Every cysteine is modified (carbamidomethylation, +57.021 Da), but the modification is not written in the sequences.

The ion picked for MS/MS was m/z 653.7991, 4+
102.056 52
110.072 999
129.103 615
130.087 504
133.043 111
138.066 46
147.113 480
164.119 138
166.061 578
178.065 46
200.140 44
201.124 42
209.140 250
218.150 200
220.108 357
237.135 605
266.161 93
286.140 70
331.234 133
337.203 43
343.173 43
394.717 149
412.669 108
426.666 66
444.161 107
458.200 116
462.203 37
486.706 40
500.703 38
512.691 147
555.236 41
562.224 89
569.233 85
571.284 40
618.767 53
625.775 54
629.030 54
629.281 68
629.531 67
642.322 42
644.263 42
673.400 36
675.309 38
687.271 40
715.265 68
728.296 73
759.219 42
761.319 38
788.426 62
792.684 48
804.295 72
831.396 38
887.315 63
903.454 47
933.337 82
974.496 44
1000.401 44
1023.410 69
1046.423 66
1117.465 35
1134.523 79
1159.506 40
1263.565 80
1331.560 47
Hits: {"VHKECCHGDLLECADDRADLAK": "very strong, 99%"}
Molecular formula: C105H170N34O38S3
Mass error: +3.7 ppm
Explained intensity: 67%
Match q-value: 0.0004
Residues the ladder does not order: K3-H7, G8-D9, R17-D19
Fragment matches:
102.056,Imm-E
110.072,Imm-H
129.103,y1-H2O
130.087,y1-NH3
133.043,Imm-C(cam)
147.113,y1
200.140,y2-H2O
201.124,y2-NH3
209.140,a2
218.150,y2
237.135,b2
266.161,int HK
286.140,int GDL
331.234,y3
337.203,y6++
343.173,int DRA
394.717,y7++
458.200,int ADDR
555.236,int HKEC
562.224,b9++
618.767,b10++
629.030,y21++++
629.281,y21++++ isotope
629.531,y21++++ 2nd isotope
673.400,y6
675.309,b11++
761.319,b19+++
788.426,y7
792.684,y20+++
831.396,y15++
903.454,y8
974.496,y9
1134.523,y10
1263.565,y11

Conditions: The sample under study is from Equus caballus. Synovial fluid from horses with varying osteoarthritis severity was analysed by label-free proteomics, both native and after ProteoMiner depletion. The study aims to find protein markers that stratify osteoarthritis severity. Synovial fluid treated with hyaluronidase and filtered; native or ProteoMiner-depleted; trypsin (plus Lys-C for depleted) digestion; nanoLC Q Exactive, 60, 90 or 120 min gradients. Conditions of this sample: material: synovial fluid; extract: native (no depletion). enzyme=trypsin. The instrument in this experiment was Q Exactive.